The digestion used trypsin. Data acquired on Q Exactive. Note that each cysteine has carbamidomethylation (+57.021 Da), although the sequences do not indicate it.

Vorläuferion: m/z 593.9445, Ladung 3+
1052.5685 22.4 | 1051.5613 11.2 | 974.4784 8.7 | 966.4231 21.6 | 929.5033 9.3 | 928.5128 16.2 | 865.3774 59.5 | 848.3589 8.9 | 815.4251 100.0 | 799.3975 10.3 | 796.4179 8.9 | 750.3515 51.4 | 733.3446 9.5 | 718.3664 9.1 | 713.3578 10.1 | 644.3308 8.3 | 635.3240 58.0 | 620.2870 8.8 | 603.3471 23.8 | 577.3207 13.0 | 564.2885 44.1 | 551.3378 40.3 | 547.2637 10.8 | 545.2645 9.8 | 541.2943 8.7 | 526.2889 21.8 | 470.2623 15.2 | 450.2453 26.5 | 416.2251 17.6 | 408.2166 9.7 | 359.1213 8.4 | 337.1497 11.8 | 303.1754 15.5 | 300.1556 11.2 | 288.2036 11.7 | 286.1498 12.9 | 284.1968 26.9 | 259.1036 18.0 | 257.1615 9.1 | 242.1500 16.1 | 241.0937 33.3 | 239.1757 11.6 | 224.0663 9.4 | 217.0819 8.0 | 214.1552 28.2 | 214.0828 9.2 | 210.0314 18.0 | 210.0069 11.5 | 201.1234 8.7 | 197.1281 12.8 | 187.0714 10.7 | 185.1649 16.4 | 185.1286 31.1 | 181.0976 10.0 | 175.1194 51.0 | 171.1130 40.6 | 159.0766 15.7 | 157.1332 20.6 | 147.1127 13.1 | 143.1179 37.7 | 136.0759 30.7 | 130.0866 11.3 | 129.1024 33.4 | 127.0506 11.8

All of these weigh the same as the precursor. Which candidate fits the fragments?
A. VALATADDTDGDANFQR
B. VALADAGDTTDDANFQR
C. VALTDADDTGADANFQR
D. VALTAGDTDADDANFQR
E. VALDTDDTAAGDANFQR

Answer: B
The number of matched b and y ions is 8 for A, 12 for B, 8 for C, 9 for D and 8 for E.

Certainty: 99%
Matched peaks:
a2	143.1179
b2	171.1130
y1	175.1194
b3	284.1968
y2-NH3	286.1498
int LAD	300.1556
y2	303.1754
int DAGD	359.1213
y3	450.2453
b5	470.2623
b6	541.2943
y4-NH3	547.2637
y4	564.2885
y5	635.3240
y6	750.3515
y7-NH3	848.3589
y7	865.3774
y8	966.4231